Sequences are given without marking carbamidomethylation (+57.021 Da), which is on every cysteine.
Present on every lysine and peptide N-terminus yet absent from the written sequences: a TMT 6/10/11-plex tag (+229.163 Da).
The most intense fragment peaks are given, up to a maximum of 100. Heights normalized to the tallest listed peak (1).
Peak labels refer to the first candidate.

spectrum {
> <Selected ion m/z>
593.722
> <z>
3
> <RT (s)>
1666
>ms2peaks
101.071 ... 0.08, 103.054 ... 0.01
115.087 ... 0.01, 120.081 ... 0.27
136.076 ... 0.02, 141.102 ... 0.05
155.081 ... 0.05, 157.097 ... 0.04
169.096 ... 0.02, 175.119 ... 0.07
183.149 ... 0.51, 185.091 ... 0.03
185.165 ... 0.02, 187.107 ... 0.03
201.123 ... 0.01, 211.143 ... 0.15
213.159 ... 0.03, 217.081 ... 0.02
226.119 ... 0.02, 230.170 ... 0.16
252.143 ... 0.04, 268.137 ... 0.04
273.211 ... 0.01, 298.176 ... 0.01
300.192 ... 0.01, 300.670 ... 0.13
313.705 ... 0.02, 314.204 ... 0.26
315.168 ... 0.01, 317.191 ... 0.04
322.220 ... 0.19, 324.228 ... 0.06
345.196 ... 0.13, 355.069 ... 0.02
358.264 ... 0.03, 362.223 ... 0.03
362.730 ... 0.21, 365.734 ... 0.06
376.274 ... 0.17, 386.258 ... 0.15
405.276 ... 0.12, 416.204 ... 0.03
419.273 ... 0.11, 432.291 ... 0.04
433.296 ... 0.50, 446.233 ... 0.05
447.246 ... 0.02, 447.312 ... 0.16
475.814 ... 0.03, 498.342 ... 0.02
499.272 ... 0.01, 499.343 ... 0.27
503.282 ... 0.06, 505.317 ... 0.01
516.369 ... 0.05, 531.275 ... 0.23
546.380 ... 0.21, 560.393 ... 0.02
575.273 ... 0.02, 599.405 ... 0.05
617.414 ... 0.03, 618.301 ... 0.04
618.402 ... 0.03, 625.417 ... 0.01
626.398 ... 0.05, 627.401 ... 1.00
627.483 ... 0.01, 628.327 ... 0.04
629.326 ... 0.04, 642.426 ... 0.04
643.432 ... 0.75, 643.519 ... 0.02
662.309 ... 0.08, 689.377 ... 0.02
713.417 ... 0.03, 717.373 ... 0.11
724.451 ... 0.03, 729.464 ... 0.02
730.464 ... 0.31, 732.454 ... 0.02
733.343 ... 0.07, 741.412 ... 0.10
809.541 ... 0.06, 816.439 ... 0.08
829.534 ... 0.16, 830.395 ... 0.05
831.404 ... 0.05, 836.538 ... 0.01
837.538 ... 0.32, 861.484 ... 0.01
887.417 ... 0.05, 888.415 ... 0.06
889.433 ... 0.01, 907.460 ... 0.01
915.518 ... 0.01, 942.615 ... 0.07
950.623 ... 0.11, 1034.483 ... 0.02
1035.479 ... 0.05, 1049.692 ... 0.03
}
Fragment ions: {"immonium Q": 101.071, "SP-CO internal": 157.097, "VS-H2O internal": 169.096, "PI-CO internal": 183.149, "SP internal": 185.091, "VI-CO internal": 185.165, "VS internal": 187.107, "PI internal": 211.143, "VI internal": 213.159, "QP internal": 226.119, "intact tag": 230.170, "SPL internal": 298.176, "IVS internal": 300.192, "y4-NH3++": 313.705, "y4++": 322.220, "PII internal": 324.228, "a2": 358.264, "y5++": 365.734, "y1": 376.274, "b2": 386.258, "y2": 433.296, "b3": 499.343, "y3": 546.380, "a4": 599.405, "y4-H2O": 625.417, "b4": 627.401, "y4": 643.432, "b5": 724.451, "y5": 730.464, "a6": 809.541, "y6": 829.534, "b6": 837.538, "y7": 942.615, "b7": 950.623, "b8": 1049.692}
Leading candidate: GVIQPIIVSPLGK - 99%
Calculated monoisotopic mass: 1778.1435 Da; Intensity explained: 61%; Backbone bonds with an ion: 11 of 12; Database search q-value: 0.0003; Neutral mass: 1778.144 Da
Further peaks fit a co-eluting peptide: DWPIFGPASEEAAR, 3+, precursor 592.30. Ions: y1 175.119, y3 317.191, y4 446.233, b2 531.275, y5 575.273, b3 628.327, y6 662.309, y7 733.343, b4 741.412, y8 830.395, y9 887.417, y10 1034.483

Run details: The biological material was derived from Qipengyuania flava. The sample: strain: 21-3; genome: CP032228; material: cells; genotype: wild type; medium: 2216E marine broth in artificial seawater. The protease here was trypsin. Fragmentation by HCD; spectra measured on Q Exactive Plus.